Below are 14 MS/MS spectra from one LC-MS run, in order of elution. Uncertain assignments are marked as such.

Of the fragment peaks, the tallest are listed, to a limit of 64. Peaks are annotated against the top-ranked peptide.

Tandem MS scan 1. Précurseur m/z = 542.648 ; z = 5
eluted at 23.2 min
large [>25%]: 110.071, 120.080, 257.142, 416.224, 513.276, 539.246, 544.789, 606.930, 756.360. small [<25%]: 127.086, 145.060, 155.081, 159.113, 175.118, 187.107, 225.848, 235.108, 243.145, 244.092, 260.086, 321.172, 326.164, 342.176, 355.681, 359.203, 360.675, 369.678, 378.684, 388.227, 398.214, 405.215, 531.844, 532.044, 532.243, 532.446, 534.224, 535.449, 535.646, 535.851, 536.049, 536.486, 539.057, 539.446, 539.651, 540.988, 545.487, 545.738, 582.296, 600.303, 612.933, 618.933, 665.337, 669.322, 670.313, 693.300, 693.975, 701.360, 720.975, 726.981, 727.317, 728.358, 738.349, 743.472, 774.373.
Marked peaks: 175.118 = y1, 359.203 = y3, 416.224 = y4, 513.276 = y5, 257.142 = y5^2+, 701.360 = y7, 342.176 = y10^3+, 618.933 = y18^3+, 398.214 = b4, 582.296 = b6, 756.360 = b8, 378.684 = b8^2+, 326.164 = b7-H2O^2+, 738.349 = b8-H2O, 369.678 = b8-H2O^2+, 539.246 = p-NH3^5+, 127.086 = int(AT(-18.01)-CO), 145.060 = int(SG), 155.081 = int(AT(-18.01)), 159.113 = int(SV-CO), 187.107 = int(SV), 260.086 = int(SGD), 110.071 = imm. H, 120.080 = imm. F, 539.446 = p-NH3^5+ 13C, 539.651 = p-NH3^5+ 13C2
Best candidate: RAT(-18.01)SPSSSVSGDFDDGHHSVSTPGPSR
Estimated confidence: 10%
Close rivals: RATS(-18.01)PSSSVSGDFDDGHHSVSTPGPSR (prob. 10%); RATSPSSS(-18.01)VSGDFDDGHHSVSTPGPSR (prob. 5%); other (prob. 75%)
Localization is not certain.

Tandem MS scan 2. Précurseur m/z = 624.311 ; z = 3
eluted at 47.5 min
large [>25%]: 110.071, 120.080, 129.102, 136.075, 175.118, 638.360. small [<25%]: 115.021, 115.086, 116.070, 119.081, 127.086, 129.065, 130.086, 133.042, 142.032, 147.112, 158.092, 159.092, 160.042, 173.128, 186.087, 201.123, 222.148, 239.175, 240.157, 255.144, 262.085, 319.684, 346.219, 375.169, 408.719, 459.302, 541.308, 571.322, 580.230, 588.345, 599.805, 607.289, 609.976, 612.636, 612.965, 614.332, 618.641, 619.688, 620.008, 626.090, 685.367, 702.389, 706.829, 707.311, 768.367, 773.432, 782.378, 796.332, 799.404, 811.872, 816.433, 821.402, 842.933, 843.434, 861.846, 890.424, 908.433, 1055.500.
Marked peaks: 175.118 = y1, 346.219 = y2, 459.302 = y3, 588.345 = y4, 702.389 = y5, 816.433 = y6, 408.719 = y6^2+, 821.402 = b7, 908.433 = b8, 1055.500 = b9, 158.092 = y1-NH3, 571.322 = y4-NH3, 685.367 = y5-NH3, 799.404 = y6-NH3, 890.424 = b8-H2O, 618.641 = p-NH3^3+, 120.080 = imm. F
Best candidate: KFLESTDSFNNELK(+43.01)R
Estimated confidence: 90%
Close rivals: n/a

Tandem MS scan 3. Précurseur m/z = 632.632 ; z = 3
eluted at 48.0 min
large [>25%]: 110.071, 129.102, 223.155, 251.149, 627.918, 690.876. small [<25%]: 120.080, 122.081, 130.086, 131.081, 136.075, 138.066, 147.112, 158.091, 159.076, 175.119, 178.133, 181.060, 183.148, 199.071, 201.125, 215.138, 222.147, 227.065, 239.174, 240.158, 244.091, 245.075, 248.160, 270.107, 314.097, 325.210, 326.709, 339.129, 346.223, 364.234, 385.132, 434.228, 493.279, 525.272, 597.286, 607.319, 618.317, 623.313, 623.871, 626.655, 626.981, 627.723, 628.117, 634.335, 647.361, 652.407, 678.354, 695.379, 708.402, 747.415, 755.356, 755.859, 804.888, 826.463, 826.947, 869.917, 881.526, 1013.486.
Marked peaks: none
Best candidate: not identified

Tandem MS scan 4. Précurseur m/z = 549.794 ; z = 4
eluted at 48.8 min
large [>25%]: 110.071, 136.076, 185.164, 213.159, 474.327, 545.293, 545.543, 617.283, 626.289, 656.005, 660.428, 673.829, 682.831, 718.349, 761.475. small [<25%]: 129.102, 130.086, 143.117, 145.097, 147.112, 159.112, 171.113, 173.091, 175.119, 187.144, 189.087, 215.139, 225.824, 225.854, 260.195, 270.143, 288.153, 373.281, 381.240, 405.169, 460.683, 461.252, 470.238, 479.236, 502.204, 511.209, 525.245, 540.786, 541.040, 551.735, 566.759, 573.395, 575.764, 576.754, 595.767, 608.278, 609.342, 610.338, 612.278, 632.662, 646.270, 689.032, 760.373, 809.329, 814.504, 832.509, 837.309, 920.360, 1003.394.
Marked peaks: 147.112 = y1, 260.195 = y2, 373.281 = y3, 187.144 = y3^2+, 474.327 = y4, 573.395 = y5, 660.428 = y6, 761.475 = y7, 381.240 = y7^2+, 832.509 = y8, 213.159 = b2, 525.245 = b10^2+, 575.764 = b11^2+, 626.289 = b12^2+, 682.831 = b13^2+, 718.349 = b14^2+, 479.236 = b14^3+, 129.102 = y1-H2O, 130.086 = y1-NH3, 814.504 = y8-H2O, 566.759 = b11-H2O^2+, 617.283 = b12-H2O^2+, 673.829 = b13-H2O^2+, 185.164 = a2, 545.293 = p-H2O^4+, 545.543 = p-NH3^4+, 143.117 = int(VA-CO), 145.097 = int(AT-CO), 171.113 = int(VA), 173.091 = int(AT), 189.087 = int(TS), 215.139 = int(TL), 270.143 = int(TSV-H2O), 288.153 = int(TSV), 110.071 = imm. H, 136.076 = imm. Y
Best candidate: IVASSHD(-18.01)HGYTTLATSVTLLK
Estimated confidence: 30%
Close rivals: IVAS(-18.01)SHDHGYTTLATSVTLLK (prob. 20%); IVASS(-18.01)HDHGYTTLATSVTLLK (prob. 20%); IVASSHDHGYT(-18.01)TLATSVTLLK (prob. 10%); other (prob. 20%)
Localization is not certain.

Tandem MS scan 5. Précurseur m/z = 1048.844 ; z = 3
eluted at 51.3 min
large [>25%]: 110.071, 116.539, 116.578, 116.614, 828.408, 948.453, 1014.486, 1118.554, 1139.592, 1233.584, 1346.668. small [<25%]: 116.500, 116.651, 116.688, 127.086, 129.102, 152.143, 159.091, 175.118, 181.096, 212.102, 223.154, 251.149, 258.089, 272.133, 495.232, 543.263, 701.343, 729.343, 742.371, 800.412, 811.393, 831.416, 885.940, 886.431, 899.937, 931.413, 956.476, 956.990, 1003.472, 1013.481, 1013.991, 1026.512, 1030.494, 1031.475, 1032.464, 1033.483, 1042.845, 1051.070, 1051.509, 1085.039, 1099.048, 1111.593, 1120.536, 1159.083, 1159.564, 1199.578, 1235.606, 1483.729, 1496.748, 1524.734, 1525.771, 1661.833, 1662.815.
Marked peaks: 175.118 = y1, 948.453 = y8, 1118.554 = y10, 1233.584 = y11, 1346.668 = y12, 1483.729 = y13, 742.371 = y13^2+, 1003.472 = y18^2+, 1159.083 = y21^2+, 543.263 = b4, 272.133 = b4^2+, 729.343 = b5, 828.408 = b6, 1026.512 = b8, 1139.592 = b9, 1524.734 = b13, 1661.833 = b14, 831.416 = b14^2+, 899.937 = b15^2+, 956.476 = b16^2+, 1013.991 = b17^2+, 1099.048 = b19^2+, 931.413 = y8-NH3, 1030.494 = y9-NH3, 1051.509 = y19-NH3^2+, 1199.578 = y22-H2O^2+, 811.393 = b6-NH3, 701.343 = a5, 800.412 = a6, 1111.593 = a9, 1496.748 = a13, 1042.845 = p-H2O^3+, 212.102 = int(PN), 223.154 = int(HL-CO), 251.149 = int(HL), 258.089 = int(PC(+57.02)), 110.071 = imm. H, 159.091 = imm. W, 1014.486 = b17^2+ 13C
Best candidate: (+57.02)-RNSQWVPTLPNSSHHLDAVPC(+57.02)STTINR
Estimated confidence: 25%
Close rivals: other (prob. 75%)

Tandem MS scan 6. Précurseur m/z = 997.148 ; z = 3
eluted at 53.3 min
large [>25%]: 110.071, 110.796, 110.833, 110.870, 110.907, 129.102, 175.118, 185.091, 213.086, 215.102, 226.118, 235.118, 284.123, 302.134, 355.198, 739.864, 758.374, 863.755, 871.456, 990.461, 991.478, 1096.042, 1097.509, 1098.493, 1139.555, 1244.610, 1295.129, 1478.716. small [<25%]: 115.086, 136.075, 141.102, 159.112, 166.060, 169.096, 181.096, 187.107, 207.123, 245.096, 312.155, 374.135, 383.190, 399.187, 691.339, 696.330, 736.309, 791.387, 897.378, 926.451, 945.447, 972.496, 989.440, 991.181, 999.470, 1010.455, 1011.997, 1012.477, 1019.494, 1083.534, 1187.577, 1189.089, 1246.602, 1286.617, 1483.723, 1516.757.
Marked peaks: none
Best candidate: no reliable match

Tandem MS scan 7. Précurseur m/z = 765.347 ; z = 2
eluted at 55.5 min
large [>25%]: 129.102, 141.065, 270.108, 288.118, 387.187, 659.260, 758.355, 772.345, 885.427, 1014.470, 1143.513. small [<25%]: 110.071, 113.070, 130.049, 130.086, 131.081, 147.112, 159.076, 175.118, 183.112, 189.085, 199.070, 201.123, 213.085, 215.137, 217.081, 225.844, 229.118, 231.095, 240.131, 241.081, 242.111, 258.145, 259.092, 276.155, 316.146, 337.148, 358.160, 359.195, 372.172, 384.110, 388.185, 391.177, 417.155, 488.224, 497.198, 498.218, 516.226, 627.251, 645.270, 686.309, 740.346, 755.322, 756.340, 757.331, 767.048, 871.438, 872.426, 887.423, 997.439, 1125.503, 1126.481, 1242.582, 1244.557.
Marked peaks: 147.112 = y1, 276.155 = y2, 391.177 = y3, 659.260 = y6, 772.345 = y7, 885.427 = y8, 1014.470 = y9, 1143.513 = y10, 1242.582 = y11, 686.309 = y12^2+, 159.076 = b2, 288.118 = b3, 387.187 = b4, 516.226 = b5, 645.270 = b6, 758.355 = b7, 871.438 = b8, 129.102 = y1-H2O, 130.086 = y1-NH3, 258.145 = y2-H2O, 755.322 = y7-NH3, 997.439 = y9-NH3, 1125.503 = y10-H2O, 1126.481 = y10-NH3, 141.065 = b2-H2O, 270.108 = b3-H2O, 498.218 = b5-H2O, 740.346 = b7-H2O, 131.081 = a2, 756.340 = p-H2O^2+, 189.085 = int(SE-CO), 199.070 = int(SE-H2O), 201.123 = int(EV-CO), 217.081 = int(SE), 229.118 = int(EV), 231.095 = int(EE-CO), 241.081 = int(EE-H2O), 259.092 = int(EE), 358.160 = int(EVE)
Best candidate: ASEVEEILD(-18.01)GNDEK
Estimated confidence: 70%
Close rivals: ASEVEEILDGND(-18.01)EK (prob. 15%); other (prob. 15%)
Localization is not certain.

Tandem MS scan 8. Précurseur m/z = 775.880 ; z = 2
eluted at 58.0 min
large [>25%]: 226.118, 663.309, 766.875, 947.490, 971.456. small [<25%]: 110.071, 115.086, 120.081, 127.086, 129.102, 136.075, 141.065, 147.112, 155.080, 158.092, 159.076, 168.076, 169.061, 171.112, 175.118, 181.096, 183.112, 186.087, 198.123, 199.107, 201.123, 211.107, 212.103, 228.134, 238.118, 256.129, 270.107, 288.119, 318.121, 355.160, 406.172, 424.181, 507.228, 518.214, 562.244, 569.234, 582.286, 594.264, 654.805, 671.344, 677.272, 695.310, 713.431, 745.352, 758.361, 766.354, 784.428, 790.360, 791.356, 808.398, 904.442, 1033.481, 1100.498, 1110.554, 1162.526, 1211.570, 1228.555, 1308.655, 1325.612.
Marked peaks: 175.118 = y1, 671.344 = y6, 784.428 = y7, 947.490 = y8, 1110.554 = y9, 1308.655 = y11, 186.087 = b2, 168.076 = b2-H2O, 169.061 = b2-NH3, 424.181 = b5-NH3, 158.092 = a2, 766.875 = p-H2O^2+, 212.103 = int(GGP), 238.118 = int(GPT-H2O), 256.129 = int(GPT), 136.075 = imm. Y
Best candidate: QGGPTYYID(-18.01)TNALR
Estimated confidence: 45%
Close rivals: QGGPTYYIDT(-18.01)NALR (prob. 40%); other (prob. 15%)
Localization is not certain.

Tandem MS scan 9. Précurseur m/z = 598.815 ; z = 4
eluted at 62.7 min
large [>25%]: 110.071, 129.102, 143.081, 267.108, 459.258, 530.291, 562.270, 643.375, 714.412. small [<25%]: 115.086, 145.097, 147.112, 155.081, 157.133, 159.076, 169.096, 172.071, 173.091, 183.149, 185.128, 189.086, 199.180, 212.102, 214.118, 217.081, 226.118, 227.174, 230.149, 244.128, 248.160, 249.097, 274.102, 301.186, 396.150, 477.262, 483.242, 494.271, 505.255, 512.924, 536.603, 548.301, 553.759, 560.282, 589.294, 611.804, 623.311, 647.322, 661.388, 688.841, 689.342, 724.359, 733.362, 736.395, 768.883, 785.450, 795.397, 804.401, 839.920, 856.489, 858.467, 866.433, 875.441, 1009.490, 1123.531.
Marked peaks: none
Best candidate: no reliable match

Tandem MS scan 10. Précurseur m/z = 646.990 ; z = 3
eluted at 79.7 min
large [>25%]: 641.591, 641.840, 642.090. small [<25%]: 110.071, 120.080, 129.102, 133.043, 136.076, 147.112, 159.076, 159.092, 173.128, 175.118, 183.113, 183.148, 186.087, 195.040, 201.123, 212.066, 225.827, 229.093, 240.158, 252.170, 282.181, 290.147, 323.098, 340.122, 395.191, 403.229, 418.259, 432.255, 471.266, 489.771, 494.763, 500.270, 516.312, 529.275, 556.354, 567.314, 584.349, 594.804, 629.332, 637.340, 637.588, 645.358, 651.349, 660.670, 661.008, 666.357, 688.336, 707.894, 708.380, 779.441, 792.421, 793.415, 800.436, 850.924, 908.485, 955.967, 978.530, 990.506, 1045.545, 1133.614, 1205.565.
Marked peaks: 147.112 = y1, 494.763 = y8^2+, 594.804 = y10^2+, 651.349 = y11^2+, 707.894 = y12^2+, 800.436 = y14^2+, 212.066 = b2, 340.122 = b3, 129.102 = y1-H2O, 195.040 = b2-NH3, 323.098 = b3-NH3, 110.071 = imm. H, 120.080 = imm. F, 136.076 = imm. Y
Best candidate: N(-17.03)NQGQLIAEPFYHLPSK
Estimated confidence: 15%
Close rivals: NN(-17.03)QGQLIAEPFYHLPSK (prob. 15%); NNQ(-17.03)GQLIAEPFYHLPSK (prob. 5%); other (prob. 65%)
Localization is not certain.

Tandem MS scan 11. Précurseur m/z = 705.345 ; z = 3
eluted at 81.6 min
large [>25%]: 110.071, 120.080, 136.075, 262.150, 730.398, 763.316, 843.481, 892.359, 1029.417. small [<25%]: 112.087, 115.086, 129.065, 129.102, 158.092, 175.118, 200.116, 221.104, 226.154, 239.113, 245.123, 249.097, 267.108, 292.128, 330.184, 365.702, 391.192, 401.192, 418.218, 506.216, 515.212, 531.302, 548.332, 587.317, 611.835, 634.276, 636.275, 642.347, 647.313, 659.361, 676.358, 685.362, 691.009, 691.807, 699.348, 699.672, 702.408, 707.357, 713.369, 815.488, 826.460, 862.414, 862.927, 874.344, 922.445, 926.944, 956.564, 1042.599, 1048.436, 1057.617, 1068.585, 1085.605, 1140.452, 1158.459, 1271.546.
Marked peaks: 175.118 = y1, 262.150 = y2, 391.192 = y3, 506.216 = y4, 634.276 = y5, 763.316 = y6, 892.359 = y7, 1029.417 = y8, 515.212 = y8^2+, 1158.459 = y9, 1271.546 = y10, 636.275 = y10^2+, 922.445 = y15^2+, 200.116 = b1, 418.218 = b3, 531.302 = b4, 659.361 = b5, 330.184 = b5^2+, 730.398 = b6, 365.702 = b6^2+, 843.481 = b7, 956.564 = b8, 1085.605 = b9, 611.835 = b10^2+, 676.358 = b11^2+, 862.414 = b14^2+, 926.944 = b15^2+, 158.092 = y1-NH3, 245.123 = y2-NH3, 874.344 = y7-H2O, 1140.452 = y9-H2O, 401.192 = b3-NH3, 713.369 = b6-NH3, 826.460 = b7-NH3, 1068.585 = b9-NH3, 815.488 = a7, 1057.617 = a9, 699.672 = p-NH3^3+, 239.113 = int(EH-CO), 249.097 = int(EH-H2O), 267.108 = int(EH), 110.071 = imm. H, 112.087 = imm. R-NH3, 120.080 = imm. F
Best candidate: (+43.01)-RAFLQAILEHEEQDESR
Estimated confidence: 85%
Close rivals: other (prob. 15%)

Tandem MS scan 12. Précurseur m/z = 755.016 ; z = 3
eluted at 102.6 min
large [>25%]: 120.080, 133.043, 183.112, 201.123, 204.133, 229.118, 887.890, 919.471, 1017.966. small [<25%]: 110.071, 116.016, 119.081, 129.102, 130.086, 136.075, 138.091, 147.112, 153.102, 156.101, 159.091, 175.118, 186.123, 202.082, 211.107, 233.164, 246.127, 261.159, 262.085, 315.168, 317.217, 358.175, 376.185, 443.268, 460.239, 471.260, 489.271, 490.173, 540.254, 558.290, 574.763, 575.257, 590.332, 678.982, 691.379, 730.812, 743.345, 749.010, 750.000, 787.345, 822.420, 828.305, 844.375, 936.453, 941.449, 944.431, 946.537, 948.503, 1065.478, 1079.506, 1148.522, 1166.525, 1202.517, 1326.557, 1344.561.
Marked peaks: 147.112 = y1, 204.133 = y2, 317.217 = y3, 590.332 = y5, 691.379 = y6, 822.420 = y7, 919.471 = y8, 460.239 = y8^2+, 1079.506 = y9, 540.254 = y9^2+, 730.812 = y12^2+, 844.375 = y14^2+, 887.890 = y15^2+, 944.431 = y16^2+, 1017.966 = y17^2+, 678.982 = y17^3+, 229.118 = b2, 376.185 = b3, 489.271 = b4, 1344.561 = b11, 129.102 = y1-H2O, 130.086 = y1-NH3, 186.123 = y2-H2O, 211.107 = b2-H2O, 358.175 = b3-H2O, 471.260 = b4-H2O, 558.290 = b5-H2O, 1065.478 = b9-H2O, 1166.525 = b10-H2O, 1326.557 = b11-H2O, 201.123 = a2, 749.010 = p-H2O^3+, 202.082 = int(SN), 233.164 = int(FL-CO), 261.159 = int(FL), 262.085 = int(TC(+57.02)), 315.168 = int(LSN), 120.080 = imm. F, 133.043 = imm. C(cam)
Best candidate: EVFLSNLEETC(+57.02)PMTC(+57.02)ILGK and a sodium ion in place of a proton (+21.982 Da), position not fixed by the fragments
Estimated confidence: 90%
Close rivals: n/a

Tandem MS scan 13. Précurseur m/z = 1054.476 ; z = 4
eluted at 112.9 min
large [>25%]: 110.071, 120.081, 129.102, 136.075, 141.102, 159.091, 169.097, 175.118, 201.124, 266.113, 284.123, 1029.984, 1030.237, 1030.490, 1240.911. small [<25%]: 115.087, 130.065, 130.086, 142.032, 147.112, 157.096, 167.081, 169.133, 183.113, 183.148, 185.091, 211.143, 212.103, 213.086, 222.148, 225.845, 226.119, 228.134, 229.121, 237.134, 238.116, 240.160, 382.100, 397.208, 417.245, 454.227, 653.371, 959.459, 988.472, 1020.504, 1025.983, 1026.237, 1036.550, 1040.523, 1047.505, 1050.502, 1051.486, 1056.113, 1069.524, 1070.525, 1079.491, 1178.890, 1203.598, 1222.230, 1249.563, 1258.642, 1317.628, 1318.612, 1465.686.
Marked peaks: 175.118 = y1, 417.245 = y3, 653.371 = y5, 1040.523 = y8, 1203.598 = y9, 1318.612 = y10, 1465.686 = y11, 1069.524 = y26^3+, 1178.890 = y29^3+, 1240.911 = y31^3+, 382.100 = b3, 1029.984 = b18^2+, 169.097 = b2-H3PO4, 284.123 = b3-H3PO4, 397.208 = b4-H3PO4, 454.227 = b5-H3PO4, 157.096 = int(PS-CO), 167.081 = int(PS-H2O), 183.113 = int(VT-H2O), 183.148 = int(IP-CO), 185.091 = int(PS), 201.124 = int(VT), 211.143 = int(IP), 237.134 = int(HV), 110.071 = imm. H, 120.081 = imm. F, 136.075 = imm. Y, 159.091 = imm. W
Best candidate: S(+79.97)VDLGEDNVTEQTNHIIIPSYASWFDYNC(+57.02)IHVIER
Estimated confidence: 90%
Close rivals: n/a

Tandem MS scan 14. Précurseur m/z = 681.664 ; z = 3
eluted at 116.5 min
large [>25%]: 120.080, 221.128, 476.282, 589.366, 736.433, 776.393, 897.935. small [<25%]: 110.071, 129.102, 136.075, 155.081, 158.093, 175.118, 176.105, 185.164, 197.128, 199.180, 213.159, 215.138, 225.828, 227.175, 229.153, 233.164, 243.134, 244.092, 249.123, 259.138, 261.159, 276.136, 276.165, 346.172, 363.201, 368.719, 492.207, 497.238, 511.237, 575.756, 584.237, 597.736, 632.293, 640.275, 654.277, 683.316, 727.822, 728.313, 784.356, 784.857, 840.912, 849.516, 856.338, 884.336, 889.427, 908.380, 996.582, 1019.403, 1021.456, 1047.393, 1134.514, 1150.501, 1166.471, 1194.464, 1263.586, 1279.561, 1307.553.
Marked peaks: 175.118 = y1, 276.165 = y2, 363.201 = y3, 476.282 = y4, 589.366 = y5, 736.433 = y6, 368.719 = y6^2+, 849.516 = y7, 996.582 = y8, 776.393 = y13^2+, 840.912 = y14^2+, 897.935 = y15^2+, 249.123 = b2, 492.207 = b4, 884.336 = b8, 1047.393 = b9, 1194.464 = b10, 1307.553 = b11, 158.093 = y1-NH3, 259.138 = y2-NH3, 346.172 = y3-NH3, 889.427 = y15-NH3^2+, 221.128 = a2, 856.338 = a8, 1019.403 = a9, 1166.471 = a10, 1279.561 = a11, 155.081 = int(PG), 199.180 = int(LL-CO), 227.175 = int(LL), 233.164 = int(FI-CO), 244.092 = int(NE), 261.159 = int(FI), 120.080 = imm. F, 136.075 = imm. Y
Best candidate: TFNEPGSEYFIFLLSTR with a sodium ion in place of a proton (+21.982 Da) (unlocalised)
Estimated confidence: 90%
Close rivals: n/a

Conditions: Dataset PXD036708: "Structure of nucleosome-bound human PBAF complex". The analysed material came from Homo sapiens. Structural study of the recombinant 13-subunit human PBAF chromatin remodeling complex bound to an in vitro acetylated nucleosome in the ADP-BeF3 state. Cross-linking mass spectrometry of the PBAF-nucleosome complex supported cryo-EM model building; the three runs are repeat injections of one cross-linked sample. The proteins were cleaved with trypsin. Note that the data were acquired on Q Exactive with HCD fragmentation.